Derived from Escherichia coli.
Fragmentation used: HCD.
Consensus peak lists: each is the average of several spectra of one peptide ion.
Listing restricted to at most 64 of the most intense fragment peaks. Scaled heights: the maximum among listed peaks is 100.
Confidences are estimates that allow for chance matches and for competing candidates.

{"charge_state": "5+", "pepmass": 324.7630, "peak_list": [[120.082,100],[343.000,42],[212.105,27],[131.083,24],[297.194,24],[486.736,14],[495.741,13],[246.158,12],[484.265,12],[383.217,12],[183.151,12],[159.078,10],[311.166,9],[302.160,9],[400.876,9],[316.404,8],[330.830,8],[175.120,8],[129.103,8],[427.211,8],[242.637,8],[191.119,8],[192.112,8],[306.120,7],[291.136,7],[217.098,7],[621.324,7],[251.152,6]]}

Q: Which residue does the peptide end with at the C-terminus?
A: Arginine (R).

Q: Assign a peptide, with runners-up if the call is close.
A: SAFNPLHTMHTHAR
Confidence: firm

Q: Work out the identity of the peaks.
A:
  120.082 F immonium
  131.083 a(2)
  159.078 b(2)
  175.120 y(1)
  192.112 y(3)²⁺
  212.105 int NP
  242.637 y(4)²⁺
  246.158 y(2)
  251.152 int LH
  302.160 y(5)-H2O²⁺
  311.166 y(5)²⁺
  330.830 y(8)³⁺
  383.217 y(3)
  400.876 y(10)³⁺
  427.211 y(7)²⁺
  484.265 y(4)
  486.736 y(8)-H2O²⁺
  495.741 y(8)²⁺
  621.324 y(5)

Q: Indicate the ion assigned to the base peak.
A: The peak at m/z 120.082 is assigned to F immonium, which represents the immonium ion of phenylalanine.

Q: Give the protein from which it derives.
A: Nickel import ATP-binding protein NikD (nikD, P33593), residues 90 to 103.